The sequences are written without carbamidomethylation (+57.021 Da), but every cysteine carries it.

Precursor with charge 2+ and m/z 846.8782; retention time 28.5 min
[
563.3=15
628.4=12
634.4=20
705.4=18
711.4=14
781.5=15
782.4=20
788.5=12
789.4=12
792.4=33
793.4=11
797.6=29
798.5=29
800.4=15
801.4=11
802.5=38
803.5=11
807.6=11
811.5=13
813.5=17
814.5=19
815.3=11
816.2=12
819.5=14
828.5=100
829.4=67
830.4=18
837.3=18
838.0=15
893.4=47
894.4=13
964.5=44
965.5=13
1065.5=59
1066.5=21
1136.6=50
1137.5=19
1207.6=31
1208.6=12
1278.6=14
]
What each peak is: 563.3: y5 | 634.4: y6 | 705.4: y7 | 792.4: y8 | 893.4: y9 | 964.5: y10 | 1065.5: y11 | 1136.6: y12 | 1207.6: y13 | 1278.6: y14 | 781.5: y17^2 | 628.4: b7 | 800.4: b9 | 711.4: b8-H2O | 782.4: b9-H2O | 838.0: precursor-H2O^2 | 793.4: y8+i | 894.4: y9+i | 965.5: y10+i | 1066.5: y11+i | 1137.5: y12+i | 1208.6: y13+i
Ranked matches:
#1 MPADAAATATSAAGDDTR (99%)
Elemental formula: C66H109N21O29S; Calculated monoisotopic mass: 1691.7421 Da; Backbone bonds with an ion: 11 of 17; Protein: BTB domain-containing protein (CHLRE_01g012200v5, A0A2K3E5K7); Residues: 1349-1366; Neutral mass: 1691.742 Da; Order not shown by the fragments: P2-D4, G14-R18

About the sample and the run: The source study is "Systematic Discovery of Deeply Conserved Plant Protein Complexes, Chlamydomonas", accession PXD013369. The sample was taken from Chlamydomonas reinhardtii. Digestion of the proteins employed trypsin. Fragmentation = CID. Low-resolution MS/MS; allow 0.5 m/z on fragment masses.